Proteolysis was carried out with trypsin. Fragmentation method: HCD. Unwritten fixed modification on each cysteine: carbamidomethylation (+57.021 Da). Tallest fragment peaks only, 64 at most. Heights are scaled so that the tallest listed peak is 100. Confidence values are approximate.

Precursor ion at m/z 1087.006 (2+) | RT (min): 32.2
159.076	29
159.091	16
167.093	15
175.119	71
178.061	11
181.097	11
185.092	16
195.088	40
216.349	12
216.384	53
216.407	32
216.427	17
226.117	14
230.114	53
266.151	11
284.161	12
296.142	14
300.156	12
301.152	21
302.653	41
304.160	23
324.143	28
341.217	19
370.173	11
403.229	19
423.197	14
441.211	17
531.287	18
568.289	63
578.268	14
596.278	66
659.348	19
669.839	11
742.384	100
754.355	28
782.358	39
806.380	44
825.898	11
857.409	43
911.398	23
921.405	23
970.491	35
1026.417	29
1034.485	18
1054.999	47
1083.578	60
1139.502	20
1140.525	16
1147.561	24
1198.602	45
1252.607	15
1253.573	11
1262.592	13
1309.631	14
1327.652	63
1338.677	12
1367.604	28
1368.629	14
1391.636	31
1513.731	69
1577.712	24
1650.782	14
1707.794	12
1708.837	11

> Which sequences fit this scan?
* SAAATGHWEDLIDM[Oxidation]QQVER (very strong)

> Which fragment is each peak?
[(742.384, "y6-CH4SO"), (175.119, "y1"), (1513.731, "y12-CH4SO"), (596.278, "b7"), (1327.652, "y11-CH4SO"), (1083.578, "y9-CH4SO"), (230.114, "b3"), (1054.999, "parent-CH4SO(2+)"), (1198.602, "y10-CH4SO"), (806.380, "y6"), (857.409, "y7-CH4SO"), (782.358, "b8"), (970.491, "y8-CH4SO"), (1391.636, "y11"), (1026.417, "b10"), (159.076, "b2"), (754.355, "a8"), (1367.604, "b13"), (1577.712, "y12"), (1147.561, "y9"), (911.398, "b9"), (921.405, "y7"), (304.160, "y2"), (301.152, "b4"), (1139.502, "b11"), (659.348, "y5"), (403.229, "y3"), (531.287, "y4"), (1034.485, "y8"), (441.211, "b6-H2O"), (159.091, "imm(W)"), (1252.607, "b12"), (578.268, "b7-H2O"), (1650.782, "y13-CH4SO"), (1262.592, "y10"), (1707.794, "y14-CH4SO")]

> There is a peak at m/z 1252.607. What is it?
The annotation at m/z 1252.607 is b12, which stands for the first 12 residues (SAAATGHWEDLI), charge 1+.

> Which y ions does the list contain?
y1, y2, y3, y4, y5, y6, y7, y8, y9, y10, y11 and y12.

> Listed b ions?
b2, b3, b4, b7, b8, b9, b10, b11, b12 and b13.

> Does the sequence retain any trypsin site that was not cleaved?
Missed cleavages: none.